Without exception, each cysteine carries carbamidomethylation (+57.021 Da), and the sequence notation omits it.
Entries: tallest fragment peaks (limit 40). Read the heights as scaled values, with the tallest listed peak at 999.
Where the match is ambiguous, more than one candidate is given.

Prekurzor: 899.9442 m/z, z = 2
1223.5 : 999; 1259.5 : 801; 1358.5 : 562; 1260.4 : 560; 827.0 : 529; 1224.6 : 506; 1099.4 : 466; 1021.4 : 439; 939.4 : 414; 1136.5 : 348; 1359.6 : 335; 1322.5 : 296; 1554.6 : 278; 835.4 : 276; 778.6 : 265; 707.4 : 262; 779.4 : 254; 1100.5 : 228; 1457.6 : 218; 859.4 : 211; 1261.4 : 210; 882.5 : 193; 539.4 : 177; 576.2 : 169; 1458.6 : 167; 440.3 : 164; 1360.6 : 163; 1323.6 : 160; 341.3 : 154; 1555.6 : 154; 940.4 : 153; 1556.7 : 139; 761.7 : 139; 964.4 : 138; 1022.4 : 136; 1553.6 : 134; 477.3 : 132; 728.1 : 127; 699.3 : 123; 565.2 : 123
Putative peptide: YLAEVSDGEQYQAVVK
Probability: 0.99
Modified residues: none
Calculated mass: 1797.8785 Da
Cleavages seen: 8 of 15
Fragment annotation:
b4	477.3
b5	576.2
y6	707.4
y14 2+	761.7
y7 or b8	835.4
y8	964.4
y9	1021.4
y9 13C	1022.4
y10	1136.5
y11	1223.5
y11 13C	1224.6
y12	1322.5
y12 13C	1323.6
b14	1553.6

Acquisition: Organism of origin: Magallana gigas. Sample conditions: material: gill mitochondria; extract: phosphoprotein-enriched mitochondrial proteins. enzyme=trypsin. MS2 resolution: low (0.5 m/z tolerance).